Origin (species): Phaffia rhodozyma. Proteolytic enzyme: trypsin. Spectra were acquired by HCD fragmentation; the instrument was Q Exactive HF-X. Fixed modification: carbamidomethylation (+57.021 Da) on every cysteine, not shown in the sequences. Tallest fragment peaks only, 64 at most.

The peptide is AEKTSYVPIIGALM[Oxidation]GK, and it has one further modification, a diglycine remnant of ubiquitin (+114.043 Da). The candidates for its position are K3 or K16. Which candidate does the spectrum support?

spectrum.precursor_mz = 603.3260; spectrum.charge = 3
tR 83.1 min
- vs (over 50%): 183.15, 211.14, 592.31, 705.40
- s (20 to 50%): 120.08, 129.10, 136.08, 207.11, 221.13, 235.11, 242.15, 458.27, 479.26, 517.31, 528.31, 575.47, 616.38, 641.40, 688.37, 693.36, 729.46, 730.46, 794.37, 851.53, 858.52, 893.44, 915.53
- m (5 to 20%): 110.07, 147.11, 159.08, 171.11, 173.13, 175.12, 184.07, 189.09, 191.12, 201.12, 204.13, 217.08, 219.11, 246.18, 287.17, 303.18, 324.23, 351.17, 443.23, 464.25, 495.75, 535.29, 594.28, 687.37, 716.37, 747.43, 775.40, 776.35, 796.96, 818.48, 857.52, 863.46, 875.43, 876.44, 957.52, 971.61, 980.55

AEK[GG]TSYVPIIGALM[Oxidation]GK, with K3 as the site. Looking at y6 at 592.31, y7 at 705.40 and y9 at 915.53, the match is with K3, not with K16.

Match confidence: 99%
Ions assigned:
147.11: y1
204.13: y2
351.17: y3
464.25: y4
535.29: y5
592.31: y6
705.40: y7
818.48: y8
915.53: y9
458.27: y9(2+)
443.23: b3
794.37: b6
893.44: b7
495.75: b8(2+)
129.10: y1-H2O
287.17: y3-CH4SO
528.31: y6-CH4SO
641.40: y7-CH4SO
688.37: y7-NH3
851.53: y9-CH4SO
776.35: b6-H2O
875.43: b7-H2O
242.15: internal IGA
324.23: internal PII
136.08: imm. Y
Further peaks fit a co-eluting peptide: AYIQLVGTLAR, 2+, precursor 602.86. Ions: y1 175.12, b2 235.11, y5 517.31, y6 616.38, y7 729.46, y8 857.52